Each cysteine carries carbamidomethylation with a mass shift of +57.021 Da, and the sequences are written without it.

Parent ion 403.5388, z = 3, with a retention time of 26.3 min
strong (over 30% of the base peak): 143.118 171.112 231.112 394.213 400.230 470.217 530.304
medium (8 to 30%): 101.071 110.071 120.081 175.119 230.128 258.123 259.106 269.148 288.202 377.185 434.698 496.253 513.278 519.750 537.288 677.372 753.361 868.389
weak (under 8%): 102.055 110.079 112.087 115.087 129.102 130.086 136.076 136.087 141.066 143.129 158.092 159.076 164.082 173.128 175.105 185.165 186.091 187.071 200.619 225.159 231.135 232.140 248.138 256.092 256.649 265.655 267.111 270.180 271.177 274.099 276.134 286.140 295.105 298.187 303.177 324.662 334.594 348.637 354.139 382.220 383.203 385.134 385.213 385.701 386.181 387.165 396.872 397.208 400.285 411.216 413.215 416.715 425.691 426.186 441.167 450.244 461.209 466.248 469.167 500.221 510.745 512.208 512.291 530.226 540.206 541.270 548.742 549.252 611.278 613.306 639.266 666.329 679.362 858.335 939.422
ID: GLVADSEHPAGR, firm
Mods: none; Theoretical neutral mass: 1207.5945 Da; Precursor error: +0.0 ppm; Intensity explained: 55%; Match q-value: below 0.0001; Measured neutral mass: 1207.595 Da; Residues the ladder does not order: G1-L2
Identified fragments: a2 (143.12), y4 (400.23), y9^2+ (470.22), b2 (171.11), imm(H) (110.07), y1 (175.12), y8^2+ (434.70), y5 (537.29), y5^2+ (269.15), y7^2+ (377.19), y10^2+ (519.75), y8 (868.39), y7 (753.36), y9 (939.42), y9-H2O^2+ (461.21), y6 (666.33), y4-NH3 (383.20), int. AD (187.07), b3 (270.18), y3 (303.18), imm(R-NH3) (112.09), y2 (232.14), int. SEH (354.14), y8-H2O^2+ (425.69), int. AD-CO (159.08), int. DSEH (469.17), y1-NH3 (158.09), int. VAD (286.14), y4^2+ (200.62), int. EH (267.11), y10-H2O^2+ (510.75), y6-H2O^2+ (324.66), y4-H2O (382.22), imm(E) (102.06), y8-NH3^2+ (426.19)

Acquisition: The origin of the sample is Marchantia polymorpha. Recorded for this sample: run type: fraction series; material: thallus with rhizoids; pooled conditions: Tak-1, Tak-2, Mpfer-1, Mpmri-1; extract: strong cation exchange fractionation; fraction: SCX fraction 8. The peptides come from proteins digested with trypsin. Spectra were recorded on Q Exactive Plus using HCD fragmentation.